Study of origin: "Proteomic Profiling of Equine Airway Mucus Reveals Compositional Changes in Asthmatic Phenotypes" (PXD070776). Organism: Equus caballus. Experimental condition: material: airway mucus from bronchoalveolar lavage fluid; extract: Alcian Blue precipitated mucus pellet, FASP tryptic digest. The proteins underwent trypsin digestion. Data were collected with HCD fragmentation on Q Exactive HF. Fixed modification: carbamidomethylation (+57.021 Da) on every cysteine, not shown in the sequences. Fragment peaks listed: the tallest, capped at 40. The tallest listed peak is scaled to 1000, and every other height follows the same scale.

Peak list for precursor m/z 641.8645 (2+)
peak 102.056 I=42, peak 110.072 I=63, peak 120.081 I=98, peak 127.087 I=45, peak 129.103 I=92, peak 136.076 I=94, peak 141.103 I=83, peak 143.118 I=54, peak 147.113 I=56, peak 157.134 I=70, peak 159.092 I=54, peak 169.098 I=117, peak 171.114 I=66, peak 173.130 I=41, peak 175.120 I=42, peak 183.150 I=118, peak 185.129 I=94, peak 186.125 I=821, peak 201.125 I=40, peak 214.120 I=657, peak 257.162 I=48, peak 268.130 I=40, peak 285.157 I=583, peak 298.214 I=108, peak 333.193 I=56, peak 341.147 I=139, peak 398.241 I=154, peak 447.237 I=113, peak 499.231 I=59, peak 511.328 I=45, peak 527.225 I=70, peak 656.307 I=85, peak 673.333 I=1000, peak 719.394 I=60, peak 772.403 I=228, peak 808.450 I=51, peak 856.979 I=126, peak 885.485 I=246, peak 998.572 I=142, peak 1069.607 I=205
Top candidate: NVAILVPENWK
Confidence: very high
Modified residues: none
Theoretical neutral mass: 1281.7081 Da
Precursor mass error: +4.9 ppm
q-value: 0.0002
Observed mass: 1281.714 Da
Order taken from the database: N1-V2, P7-E8
Identified fragments: 102.056 -> immonium E, 129.103 -> y1-H2O, 143.118 -> int. VA-CO, 147.113 -> y1, 157.134 -> int. AI-CO, 159.092 -> immonium W, 171.114 -> int. VA, 185.129 -> int. AI, 186.125 -> a2, 214.120 -> b2, 257.162 -> a3, 268.130 -> b3-NH3, 285.157 -> b3, 298.214 -> int. AIL, 333.193 -> y2, 341.147 -> int. PEN, 398.241 -> b4, 447.237 -> y3, 511.328 -> b5, 527.225 -> int. PENW, 656.307 -> y5-NH3, 673.333 -> y5, 772.403 -> y6, 885.485 -> y7, 998.572 -> y8, 1069.607 -> y9